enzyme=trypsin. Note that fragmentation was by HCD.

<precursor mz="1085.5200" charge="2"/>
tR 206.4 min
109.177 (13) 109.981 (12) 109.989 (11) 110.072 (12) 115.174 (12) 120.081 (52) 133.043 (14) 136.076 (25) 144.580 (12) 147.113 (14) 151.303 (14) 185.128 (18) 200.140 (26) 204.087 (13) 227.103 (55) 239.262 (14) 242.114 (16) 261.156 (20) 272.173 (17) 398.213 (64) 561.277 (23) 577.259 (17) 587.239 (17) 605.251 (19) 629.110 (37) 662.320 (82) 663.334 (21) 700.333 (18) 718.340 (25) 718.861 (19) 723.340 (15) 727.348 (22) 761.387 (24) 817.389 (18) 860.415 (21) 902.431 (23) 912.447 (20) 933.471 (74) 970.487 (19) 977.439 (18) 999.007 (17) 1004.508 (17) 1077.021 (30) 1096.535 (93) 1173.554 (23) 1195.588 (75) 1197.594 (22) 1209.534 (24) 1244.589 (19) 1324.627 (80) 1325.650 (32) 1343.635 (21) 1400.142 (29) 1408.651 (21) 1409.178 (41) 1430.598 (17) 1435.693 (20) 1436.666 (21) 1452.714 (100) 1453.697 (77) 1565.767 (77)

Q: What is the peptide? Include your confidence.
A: SSGPEFLQEVYTAVTYHNK, probability 0.90

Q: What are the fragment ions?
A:
110.072 imm. H
120.081 imm. F
136.076 imm. Y
147.113 y1
227.103 int(PE)
242.114 int(SGP)
261.156 y2
398.213 y3
561.277 y4
577.259 a6
587.239 b6-H2O
605.251 b6
662.320 y5
700.333 b7-H2O
718.340 b7
761.387 y6
912.447 y15-H2O++
933.471 y8
1077.021 p-NH3++
1096.535 y9
1195.588 y10
1324.627 y11
1435.693 y12-NH3
1452.714 y12
1565.767 y13

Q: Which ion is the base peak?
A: The ion at m/z 1452.714 is y12, corresponding to the last 12 residues (QEVYTAVTYHNK), charge 1+.